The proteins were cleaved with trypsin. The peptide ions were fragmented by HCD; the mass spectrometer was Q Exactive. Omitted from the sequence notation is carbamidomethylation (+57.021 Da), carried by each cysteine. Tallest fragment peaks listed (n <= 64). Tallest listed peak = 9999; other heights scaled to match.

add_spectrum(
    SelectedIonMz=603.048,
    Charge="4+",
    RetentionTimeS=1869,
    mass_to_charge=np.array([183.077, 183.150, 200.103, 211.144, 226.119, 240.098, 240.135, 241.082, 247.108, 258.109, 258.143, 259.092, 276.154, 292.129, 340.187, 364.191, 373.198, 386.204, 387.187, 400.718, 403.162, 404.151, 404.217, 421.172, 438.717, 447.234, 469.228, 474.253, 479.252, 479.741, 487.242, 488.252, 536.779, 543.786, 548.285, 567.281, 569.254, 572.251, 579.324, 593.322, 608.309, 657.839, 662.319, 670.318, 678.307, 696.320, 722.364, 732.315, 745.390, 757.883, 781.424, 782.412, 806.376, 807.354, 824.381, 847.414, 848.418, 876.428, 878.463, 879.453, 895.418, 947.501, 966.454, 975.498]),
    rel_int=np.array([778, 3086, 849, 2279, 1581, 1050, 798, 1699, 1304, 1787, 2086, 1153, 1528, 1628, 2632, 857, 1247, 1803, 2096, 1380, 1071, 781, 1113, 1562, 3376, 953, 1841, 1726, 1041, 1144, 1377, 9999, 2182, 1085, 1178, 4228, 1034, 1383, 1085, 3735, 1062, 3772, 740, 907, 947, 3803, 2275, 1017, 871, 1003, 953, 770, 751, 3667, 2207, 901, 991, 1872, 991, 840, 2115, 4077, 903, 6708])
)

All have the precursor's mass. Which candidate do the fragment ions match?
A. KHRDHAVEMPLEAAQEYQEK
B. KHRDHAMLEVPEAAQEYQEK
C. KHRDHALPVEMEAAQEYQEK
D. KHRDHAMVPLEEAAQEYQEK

The answer is D.

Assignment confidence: near certain, 99%
What each peak is: 183.150 [int. PL-CO] | 200.103 [int. AQ] | 211.144 [int. PL] | 240.098 [int. QE-H2O] | 241.082 [int. EE-H2O] | 258.109 [int. QE] | 258.143 [y2-H2O] | 259.092 [int. EE] | 276.154 [y2] | 292.129 [int. YQ] | 340.187 [int. PLE] | 364.191 [b6-H2O++] | 373.198 [b6++] | 386.204 [y3-H2O] | 387.187 [y3-NH3] | 403.162 [int. QEY-H2O] | 404.217 [y3] | 421.172 [int. QEY] | 438.717 [b7++] | 469.228 [int. PLEE] | 479.252 [b8-H2O++] | 479.741 [b8-NH3++] | 488.252 [b8++] | 536.779 [b9++] | 567.281 [y4] | 593.322 [b10++] | 657.839 [b11++] | 678.307 [y5-H2O] | 696.320 [y5] | 722.364 [b12++] | 745.390 [b6] | 757.883 [b13++] | 806.376 [y6-H2O] | 807.354 [y6-NH3] | 824.381 [y6] | 848.418 [b15-H2O++] | 876.428 [b7] | 895.418 [y7] | 947.501 [a8] | 966.454 [y8] | 975.498 [b8]